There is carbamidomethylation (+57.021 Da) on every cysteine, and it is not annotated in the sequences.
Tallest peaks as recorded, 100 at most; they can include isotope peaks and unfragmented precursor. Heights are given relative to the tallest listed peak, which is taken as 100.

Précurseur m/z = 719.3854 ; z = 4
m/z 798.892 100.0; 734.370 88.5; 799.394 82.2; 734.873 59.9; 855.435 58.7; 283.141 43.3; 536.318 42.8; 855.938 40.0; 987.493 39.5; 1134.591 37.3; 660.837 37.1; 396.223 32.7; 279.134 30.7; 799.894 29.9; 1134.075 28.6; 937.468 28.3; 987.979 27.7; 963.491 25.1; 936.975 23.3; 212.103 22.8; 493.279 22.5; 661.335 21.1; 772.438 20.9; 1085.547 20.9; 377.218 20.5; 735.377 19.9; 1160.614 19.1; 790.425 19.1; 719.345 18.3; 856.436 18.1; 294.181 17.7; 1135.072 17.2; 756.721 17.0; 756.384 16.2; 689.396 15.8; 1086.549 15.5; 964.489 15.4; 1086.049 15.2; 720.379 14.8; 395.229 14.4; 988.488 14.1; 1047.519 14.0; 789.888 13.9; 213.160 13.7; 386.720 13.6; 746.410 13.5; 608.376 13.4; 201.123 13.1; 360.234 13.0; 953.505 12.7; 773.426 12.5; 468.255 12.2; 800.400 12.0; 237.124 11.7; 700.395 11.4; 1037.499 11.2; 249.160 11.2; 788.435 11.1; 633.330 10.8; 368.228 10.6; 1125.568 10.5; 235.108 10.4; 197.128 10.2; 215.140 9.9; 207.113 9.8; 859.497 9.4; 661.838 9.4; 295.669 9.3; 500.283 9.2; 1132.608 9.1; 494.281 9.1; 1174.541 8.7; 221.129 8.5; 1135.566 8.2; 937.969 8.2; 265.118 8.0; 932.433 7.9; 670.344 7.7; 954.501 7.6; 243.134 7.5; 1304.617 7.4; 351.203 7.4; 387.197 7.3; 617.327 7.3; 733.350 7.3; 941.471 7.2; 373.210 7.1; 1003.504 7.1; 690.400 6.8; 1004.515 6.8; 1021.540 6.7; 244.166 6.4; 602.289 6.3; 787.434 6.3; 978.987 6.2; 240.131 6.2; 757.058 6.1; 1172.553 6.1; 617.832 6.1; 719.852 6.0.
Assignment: LVPNALPPVTYLEFSNRPNTDFLTR (near certain, 99%)
Mods: none; Molecular formula: C132H204N34O38; Intensity explained: 59%; Precursor neutral mass: 2873.512 Da
Peak assignments: y4 at 536.318 | y8 at 963.491 | y10^2+ at 617.327 | y11^2+ at 660.837 | y12^2+ at 734.370 | y13^2+ at 798.892 | y14^2+ at 855.435 | y15^2+ at 936.975 | y16^2+ at 987.493 | y18^2+ at 1085.547 | y19^2+ at 1134.075 | y19^3+ at 756.384 | b2 at 213.160 | b6 at 608.376 | y5-H2O at 633.330 | y13-H2O^2+ at 789.888 | y16-NH3^2+ at 978.987 | y19-NH3^2+ at 1125.568 | int PNA at 283.141 | int PPV at 294.181 | int PPVT at 395.229 | int PNAL at 396.223 | int PNALP at 493.279 | int PNALP M+1 at 494.281 | y10^2+ M+1 at 617.832 | y11^2+ M+1 at 661.335 | y11^2+ M+2 at 661.838 | y12^2+ M+1 at 734.873 | y12^2+ M+2 at 735.377 | y19^3+ M+1 at 756.721 | y19^3+ M+2 at 757.058 | y13^2+ M+1 at 799.394 | y13^2+ M+2 at 799.894 | y13^2+ M+3 at 800.400 | y14^2+ M+1 at 855.938 | y14^2+ M+2 at 856.436 | y8 M+1 at 964.489 | y18^2+ M+1 at 1086.049 | y18^2+ M+2 at 1086.549

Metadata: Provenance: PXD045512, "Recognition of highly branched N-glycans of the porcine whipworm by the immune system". Species sampled: Trichuris suis. Peptides were generated by digestion with trypsin. Spectra from Q Exactive.